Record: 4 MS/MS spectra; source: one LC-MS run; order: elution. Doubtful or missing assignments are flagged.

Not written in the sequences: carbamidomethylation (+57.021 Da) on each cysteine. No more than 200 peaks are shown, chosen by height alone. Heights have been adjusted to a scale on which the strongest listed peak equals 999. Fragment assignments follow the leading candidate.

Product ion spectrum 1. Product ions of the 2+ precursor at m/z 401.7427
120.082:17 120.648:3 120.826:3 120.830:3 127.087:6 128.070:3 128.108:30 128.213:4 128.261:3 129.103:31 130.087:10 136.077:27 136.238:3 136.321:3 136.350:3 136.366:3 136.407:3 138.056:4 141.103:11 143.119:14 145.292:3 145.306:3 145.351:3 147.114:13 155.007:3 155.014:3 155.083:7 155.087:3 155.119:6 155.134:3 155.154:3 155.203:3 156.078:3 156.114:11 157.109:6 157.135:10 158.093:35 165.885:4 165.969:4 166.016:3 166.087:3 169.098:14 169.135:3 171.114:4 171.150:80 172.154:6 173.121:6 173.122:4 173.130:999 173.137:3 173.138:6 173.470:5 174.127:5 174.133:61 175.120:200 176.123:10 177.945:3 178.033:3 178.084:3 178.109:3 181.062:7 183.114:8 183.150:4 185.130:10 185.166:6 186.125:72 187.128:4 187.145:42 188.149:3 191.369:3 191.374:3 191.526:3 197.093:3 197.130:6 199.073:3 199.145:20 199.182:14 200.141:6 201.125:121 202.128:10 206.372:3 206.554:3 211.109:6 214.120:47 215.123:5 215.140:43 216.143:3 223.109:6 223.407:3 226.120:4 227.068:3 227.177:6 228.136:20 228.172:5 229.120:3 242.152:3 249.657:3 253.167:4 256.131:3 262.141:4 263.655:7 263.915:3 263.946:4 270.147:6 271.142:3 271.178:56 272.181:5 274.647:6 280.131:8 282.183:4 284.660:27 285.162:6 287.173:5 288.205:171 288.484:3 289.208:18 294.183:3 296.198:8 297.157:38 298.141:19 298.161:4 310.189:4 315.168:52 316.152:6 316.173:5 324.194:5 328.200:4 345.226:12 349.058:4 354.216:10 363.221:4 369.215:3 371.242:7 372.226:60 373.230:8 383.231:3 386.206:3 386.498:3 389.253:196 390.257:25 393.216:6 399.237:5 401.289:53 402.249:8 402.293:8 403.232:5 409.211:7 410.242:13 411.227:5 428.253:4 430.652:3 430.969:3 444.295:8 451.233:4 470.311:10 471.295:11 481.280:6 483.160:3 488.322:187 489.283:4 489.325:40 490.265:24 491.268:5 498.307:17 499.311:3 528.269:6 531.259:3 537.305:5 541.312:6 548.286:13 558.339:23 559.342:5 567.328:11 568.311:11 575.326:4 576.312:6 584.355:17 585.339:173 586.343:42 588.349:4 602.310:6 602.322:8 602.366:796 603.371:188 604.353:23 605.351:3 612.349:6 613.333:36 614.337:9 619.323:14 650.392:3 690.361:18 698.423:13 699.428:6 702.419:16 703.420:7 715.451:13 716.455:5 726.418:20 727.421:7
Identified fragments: 175.120: y1 +R | 288.205: y2 +L | 389.253: y3 +T | 488.322: y4 +V | 602.366: y5 +N | 715.451: y6 +L | 201.125: b2 +SL | 315.168: b3 +N | 157.109: y1-H2O | 158.093: y1-NH3 | 271.178: y2-NH3 | 371.242: y3-H2O | 372.226: y3-NH3 | 470.311: y4-H2O | 471.295: y4-NH3 | 584.355: y5-H2O | 585.339: y5-NH3 | 698.423: y6-NH3 | 183.114: b2-H2O | 297.157: b3-H2O | 298.141: b3-NH3 | 173.130: a2 | 287.173: a3 | 186.125: int(NV-CO) | 187.145: int(TL-CO) | 197.130: int(TL-H2O) | 200.141: int(LN-CO) | 214.120: int(NV) | 215.140: int(TL) | 228.136: int(LN) | 428.253: int(LNVT) | 176.123: y1 M+1 | 187.128: int(NV-CO) M+1 | 188.149: int(TL-CO) M+1 | 202.128: b2 M+1 | 215.123: int(NV) M+1 | 216.143: int(TL) M+1 | 272.181: y2-NH3 M+1 | 289.208: y2 M+1 | 298.161: b3-H2O M+1 | 316.173: b3 M+1 | 373.230: y3-NH3 M+1 | 390.257: y3 M+1 | 489.325: y4 M+1 | 586.343: y5-NH3 M+1 | 603.371: y5 M+1 | 699.428: y6-NH3 M+1 | 716.455: y6 M+1
Call: SLNVTLR
Estimated confidence: secure
Calculated monoisotopic mass: 801.4709 Da; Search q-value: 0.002; Order not shown by the fragments: none

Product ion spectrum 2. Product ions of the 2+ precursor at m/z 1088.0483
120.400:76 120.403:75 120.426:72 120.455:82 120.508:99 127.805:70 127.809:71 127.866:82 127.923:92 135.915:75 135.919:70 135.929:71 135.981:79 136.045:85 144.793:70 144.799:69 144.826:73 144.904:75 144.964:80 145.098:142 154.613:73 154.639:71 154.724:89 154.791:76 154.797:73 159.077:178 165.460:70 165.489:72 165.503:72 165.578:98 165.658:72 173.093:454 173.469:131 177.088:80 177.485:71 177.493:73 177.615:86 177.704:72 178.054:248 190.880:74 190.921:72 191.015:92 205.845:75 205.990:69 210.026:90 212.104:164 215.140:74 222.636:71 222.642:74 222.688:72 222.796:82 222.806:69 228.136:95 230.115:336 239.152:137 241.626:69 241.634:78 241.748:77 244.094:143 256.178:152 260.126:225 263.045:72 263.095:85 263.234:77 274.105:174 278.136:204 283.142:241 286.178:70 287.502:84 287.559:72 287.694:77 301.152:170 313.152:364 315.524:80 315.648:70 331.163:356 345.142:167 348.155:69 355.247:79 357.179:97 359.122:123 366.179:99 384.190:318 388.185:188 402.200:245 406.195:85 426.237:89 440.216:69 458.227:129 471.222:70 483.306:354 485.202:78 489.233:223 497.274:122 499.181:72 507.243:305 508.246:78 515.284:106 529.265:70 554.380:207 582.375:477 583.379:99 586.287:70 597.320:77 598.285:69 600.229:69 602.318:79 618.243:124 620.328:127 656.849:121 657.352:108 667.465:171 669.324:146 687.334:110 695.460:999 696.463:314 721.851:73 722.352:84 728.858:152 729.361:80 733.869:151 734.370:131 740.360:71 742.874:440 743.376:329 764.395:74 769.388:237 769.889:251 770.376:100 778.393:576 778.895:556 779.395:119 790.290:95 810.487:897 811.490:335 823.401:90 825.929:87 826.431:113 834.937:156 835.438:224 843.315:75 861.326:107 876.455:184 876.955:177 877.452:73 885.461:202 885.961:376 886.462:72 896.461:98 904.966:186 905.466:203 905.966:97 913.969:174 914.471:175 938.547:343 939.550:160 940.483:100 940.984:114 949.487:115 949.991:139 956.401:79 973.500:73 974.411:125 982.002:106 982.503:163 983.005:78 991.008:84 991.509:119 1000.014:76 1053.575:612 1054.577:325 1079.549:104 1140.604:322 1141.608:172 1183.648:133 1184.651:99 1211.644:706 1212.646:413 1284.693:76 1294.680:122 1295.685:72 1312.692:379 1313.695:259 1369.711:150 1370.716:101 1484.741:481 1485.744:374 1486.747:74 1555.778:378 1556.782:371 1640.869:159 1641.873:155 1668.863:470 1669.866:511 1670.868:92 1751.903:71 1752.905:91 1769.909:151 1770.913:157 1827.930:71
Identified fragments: none
Call: no peptide assigned

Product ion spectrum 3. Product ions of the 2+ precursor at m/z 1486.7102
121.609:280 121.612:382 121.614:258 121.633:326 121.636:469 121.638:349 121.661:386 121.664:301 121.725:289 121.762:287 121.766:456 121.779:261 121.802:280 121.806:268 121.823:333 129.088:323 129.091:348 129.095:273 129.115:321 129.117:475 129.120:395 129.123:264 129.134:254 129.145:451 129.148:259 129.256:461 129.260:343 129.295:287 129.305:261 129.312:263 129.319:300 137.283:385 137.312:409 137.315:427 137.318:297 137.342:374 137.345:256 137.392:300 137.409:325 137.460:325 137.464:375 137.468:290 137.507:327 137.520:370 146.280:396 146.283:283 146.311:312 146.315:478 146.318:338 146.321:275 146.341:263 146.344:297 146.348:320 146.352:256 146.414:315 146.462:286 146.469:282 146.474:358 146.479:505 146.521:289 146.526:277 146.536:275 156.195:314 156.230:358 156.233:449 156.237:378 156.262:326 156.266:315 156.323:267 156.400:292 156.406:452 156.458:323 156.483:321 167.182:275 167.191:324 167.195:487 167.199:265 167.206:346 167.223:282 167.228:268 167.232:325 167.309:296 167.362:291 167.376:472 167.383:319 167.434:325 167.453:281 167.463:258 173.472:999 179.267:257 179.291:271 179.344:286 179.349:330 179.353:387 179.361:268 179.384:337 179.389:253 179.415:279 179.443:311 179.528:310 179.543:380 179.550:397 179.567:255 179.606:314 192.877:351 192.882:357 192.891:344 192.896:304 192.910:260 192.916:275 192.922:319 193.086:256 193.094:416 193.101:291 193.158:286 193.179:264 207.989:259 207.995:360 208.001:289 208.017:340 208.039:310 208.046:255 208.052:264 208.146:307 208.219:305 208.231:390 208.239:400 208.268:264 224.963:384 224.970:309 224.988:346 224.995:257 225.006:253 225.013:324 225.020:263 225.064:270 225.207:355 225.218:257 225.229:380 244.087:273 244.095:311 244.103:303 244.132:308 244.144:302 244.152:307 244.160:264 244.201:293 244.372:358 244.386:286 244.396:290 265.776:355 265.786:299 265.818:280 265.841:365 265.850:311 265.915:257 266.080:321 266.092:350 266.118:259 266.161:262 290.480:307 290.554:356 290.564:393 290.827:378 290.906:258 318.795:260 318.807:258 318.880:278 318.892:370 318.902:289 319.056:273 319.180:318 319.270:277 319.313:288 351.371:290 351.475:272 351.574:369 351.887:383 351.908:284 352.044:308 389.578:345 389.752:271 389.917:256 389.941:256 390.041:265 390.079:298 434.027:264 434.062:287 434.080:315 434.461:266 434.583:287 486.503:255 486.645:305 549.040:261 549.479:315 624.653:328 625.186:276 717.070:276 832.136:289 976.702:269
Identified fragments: none
Call: unknown

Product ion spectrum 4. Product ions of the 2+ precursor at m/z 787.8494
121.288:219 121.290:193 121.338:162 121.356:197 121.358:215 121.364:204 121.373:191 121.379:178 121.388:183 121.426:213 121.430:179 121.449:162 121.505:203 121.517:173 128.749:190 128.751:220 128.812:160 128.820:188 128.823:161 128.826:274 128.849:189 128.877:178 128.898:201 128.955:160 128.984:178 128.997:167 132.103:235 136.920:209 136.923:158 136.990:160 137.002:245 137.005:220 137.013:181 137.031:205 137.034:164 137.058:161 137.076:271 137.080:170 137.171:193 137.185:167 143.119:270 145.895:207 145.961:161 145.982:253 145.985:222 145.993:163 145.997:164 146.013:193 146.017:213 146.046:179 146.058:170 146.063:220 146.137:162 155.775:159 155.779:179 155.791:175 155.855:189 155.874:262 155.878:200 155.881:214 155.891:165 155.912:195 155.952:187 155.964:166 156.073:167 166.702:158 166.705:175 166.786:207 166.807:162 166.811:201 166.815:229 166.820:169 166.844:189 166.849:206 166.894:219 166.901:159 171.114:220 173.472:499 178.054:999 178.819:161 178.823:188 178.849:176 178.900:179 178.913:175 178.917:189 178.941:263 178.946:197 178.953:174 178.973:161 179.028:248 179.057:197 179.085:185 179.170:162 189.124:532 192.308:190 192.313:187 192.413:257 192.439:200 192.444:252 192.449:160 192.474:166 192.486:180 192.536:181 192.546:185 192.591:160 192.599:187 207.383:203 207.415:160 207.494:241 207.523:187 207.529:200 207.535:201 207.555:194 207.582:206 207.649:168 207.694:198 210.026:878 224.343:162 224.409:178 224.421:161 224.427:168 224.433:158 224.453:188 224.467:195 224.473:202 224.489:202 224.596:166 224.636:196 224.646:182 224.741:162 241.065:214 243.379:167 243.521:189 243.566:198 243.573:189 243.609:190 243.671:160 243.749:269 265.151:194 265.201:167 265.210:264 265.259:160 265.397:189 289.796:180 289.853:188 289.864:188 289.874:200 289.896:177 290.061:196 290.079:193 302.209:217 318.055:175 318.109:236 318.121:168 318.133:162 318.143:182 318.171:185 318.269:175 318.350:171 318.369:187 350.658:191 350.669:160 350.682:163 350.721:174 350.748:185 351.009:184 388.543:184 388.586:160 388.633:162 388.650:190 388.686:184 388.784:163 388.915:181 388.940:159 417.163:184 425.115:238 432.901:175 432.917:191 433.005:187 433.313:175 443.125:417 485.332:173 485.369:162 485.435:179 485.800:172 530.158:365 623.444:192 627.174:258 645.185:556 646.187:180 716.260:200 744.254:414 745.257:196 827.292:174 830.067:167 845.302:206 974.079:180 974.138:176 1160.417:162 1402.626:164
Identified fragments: none
Call: no reliable match

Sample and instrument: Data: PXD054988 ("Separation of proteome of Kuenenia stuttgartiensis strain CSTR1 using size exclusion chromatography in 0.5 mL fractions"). The sample was prepared from Candidatus Kuenenia stuttgartensis. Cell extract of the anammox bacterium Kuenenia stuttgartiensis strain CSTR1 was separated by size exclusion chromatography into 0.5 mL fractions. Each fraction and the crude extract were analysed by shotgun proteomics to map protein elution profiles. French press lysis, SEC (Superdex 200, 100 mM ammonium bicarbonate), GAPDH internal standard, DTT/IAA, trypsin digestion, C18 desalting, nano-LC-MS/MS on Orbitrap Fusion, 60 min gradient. The proteins underwent trypsin digestion. Fragmentation was carried out by HCD, with Orbitrap Fusion as the instrument.